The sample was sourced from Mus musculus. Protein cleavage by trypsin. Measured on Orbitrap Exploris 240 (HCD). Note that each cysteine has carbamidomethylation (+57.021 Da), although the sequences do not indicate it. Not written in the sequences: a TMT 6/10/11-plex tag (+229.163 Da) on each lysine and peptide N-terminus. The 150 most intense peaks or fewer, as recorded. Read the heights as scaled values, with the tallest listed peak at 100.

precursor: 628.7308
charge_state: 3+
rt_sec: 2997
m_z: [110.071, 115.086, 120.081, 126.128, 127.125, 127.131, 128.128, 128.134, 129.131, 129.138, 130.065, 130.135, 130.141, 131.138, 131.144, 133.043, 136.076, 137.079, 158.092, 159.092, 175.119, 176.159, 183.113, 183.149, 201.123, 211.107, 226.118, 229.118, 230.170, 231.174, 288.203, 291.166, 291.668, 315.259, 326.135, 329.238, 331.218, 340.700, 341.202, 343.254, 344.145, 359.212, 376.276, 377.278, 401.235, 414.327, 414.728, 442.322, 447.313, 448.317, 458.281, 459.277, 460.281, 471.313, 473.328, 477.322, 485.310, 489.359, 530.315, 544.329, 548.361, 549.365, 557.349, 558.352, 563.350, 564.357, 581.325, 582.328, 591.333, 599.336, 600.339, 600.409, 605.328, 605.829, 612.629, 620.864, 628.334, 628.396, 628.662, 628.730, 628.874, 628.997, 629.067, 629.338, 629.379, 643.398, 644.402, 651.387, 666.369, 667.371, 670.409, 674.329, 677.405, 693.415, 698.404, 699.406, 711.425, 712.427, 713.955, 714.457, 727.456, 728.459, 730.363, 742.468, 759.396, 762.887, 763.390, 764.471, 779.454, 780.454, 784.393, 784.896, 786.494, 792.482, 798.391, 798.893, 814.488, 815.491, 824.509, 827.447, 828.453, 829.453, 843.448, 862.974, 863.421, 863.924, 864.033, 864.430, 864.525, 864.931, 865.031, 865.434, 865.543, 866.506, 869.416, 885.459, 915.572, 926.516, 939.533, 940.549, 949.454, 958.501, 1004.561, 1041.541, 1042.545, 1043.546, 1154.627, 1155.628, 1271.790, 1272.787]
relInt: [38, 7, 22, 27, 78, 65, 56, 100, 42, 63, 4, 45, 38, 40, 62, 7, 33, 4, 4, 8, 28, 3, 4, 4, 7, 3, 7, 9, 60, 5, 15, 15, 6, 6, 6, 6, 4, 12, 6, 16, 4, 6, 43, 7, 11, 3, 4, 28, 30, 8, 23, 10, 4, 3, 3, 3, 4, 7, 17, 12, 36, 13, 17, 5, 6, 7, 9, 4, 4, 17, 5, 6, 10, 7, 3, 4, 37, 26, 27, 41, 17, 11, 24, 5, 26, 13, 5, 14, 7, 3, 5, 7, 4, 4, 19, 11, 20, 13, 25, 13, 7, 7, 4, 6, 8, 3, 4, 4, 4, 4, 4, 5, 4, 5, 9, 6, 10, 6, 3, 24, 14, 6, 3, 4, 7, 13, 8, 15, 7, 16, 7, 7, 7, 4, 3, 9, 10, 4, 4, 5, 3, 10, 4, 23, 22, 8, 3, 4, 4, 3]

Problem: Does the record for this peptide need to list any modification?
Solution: No modification to report.

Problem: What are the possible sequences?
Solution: LDPGKPESILK (0.99)

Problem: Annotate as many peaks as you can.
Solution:
* 376.276 = y1
* 489.359 = y2
* 915.572 = y6
* 713.955 = y9^2
* 343.254 = b1
* 458.281 = b2
* 485.310 = b5^2
* 315.259 = a1
* 628.730 = parent^3
* 230.170 = cleaved tag
* 126.128 = reporter
* 127.125 = reporter
* 127.131 = reporter
* 128.128 = reporter
* 128.134 = reporter
* 129.131 = reporter
* 129.138 = reporter
* 130.135 = reporter
* 130.141 = reporter
* 131.138 = reporter
* 131.144 = reporter
* 231.174 = cleaved tag M+1
* 377.278 = y1 M+1
* 629.067 = parent^3 M+1
* 714.457 = y9^2 M+1

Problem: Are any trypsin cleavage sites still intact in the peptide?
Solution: No.

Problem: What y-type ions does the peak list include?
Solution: y1, y2, y6 and y9.

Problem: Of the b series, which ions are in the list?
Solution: b1, b2 and b5.

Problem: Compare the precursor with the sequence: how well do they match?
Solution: m/z (calc) = 628.7306; error = +0.3 ppm.